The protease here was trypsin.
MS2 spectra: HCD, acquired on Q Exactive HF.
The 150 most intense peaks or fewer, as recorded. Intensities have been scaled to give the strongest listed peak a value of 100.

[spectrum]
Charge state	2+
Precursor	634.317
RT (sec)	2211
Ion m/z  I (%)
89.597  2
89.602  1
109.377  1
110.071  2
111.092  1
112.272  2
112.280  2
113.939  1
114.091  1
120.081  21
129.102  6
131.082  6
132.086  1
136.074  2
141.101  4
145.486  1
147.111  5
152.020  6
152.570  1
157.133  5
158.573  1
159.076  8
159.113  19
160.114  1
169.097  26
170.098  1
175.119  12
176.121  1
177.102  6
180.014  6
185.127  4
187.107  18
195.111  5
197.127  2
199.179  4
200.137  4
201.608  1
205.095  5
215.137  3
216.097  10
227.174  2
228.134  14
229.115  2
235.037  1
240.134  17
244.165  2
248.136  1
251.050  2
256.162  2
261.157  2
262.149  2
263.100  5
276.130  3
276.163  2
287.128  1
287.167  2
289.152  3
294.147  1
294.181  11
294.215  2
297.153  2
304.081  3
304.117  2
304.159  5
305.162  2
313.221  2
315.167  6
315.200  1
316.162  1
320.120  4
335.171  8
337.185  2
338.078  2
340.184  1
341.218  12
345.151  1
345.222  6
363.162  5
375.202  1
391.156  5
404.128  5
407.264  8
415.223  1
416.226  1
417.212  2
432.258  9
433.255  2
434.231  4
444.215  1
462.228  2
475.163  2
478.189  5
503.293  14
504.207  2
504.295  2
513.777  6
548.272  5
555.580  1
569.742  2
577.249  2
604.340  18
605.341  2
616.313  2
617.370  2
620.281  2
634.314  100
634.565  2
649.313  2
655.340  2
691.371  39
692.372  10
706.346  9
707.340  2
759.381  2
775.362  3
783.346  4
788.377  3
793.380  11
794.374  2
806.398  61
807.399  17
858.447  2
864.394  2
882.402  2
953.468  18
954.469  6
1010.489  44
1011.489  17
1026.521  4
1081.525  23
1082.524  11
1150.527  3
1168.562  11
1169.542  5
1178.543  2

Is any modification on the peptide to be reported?
No, nothing to report.

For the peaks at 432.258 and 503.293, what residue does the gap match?
The residue mass of alanine (A) is 71.037, which matches the gap of 71.035.

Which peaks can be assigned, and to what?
[(120.081, "imm F"), (131.082, "internal-SA-CO"), (132.086, "internal-SA-CO isotope"), (159.076, "internal-SA"), (159.113, "a2"), (160.114, "a2 isotope"), (169.097, "b2-H2O"), (170.098, "b2-H2O isotope"), (175.119, "y1"), (176.121, "y1 isotope"), (177.102, "internal-GF-CO"), (187.107, "b2"), (205.095, "internal-GF"), (216.097, "internal-SAG"), (240.134, "b3-H2O"), (297.153, "b4-H2O"), (315.167, "b4"), (337.185, "y7-H2O^2"), (345.222, "y3"), (432.258, "y4"), (503.293, "y5"), (504.295, "y5 isotope"), (604.340, "y6"), (605.341, "y6 isotope"), (634.314, "precursor^2"), (691.371, "y7"), (692.372, "y7 isotope"), (806.398, "y8"), (807.399, "y8 isotope"), (953.468, "y9"), (954.469, "y9 isotope"), (1010.489, "y10"), (1011.489, "y10 isotope"), (1081.525, "y11"), (1082.524, "y11 isotope"), (1168.562, "y12")]

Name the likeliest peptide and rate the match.
VSAGFDSTASGLR (prob. 99%)

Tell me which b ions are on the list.
b2 and b4.

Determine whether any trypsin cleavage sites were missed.
No, none.

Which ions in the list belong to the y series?
y1, y3, y4, y5, y6, y7, y8, y9, y10, y11 and y12.

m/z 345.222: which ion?
m/z 345.222 is y3: the last 3 residues (GLR), charge 1+.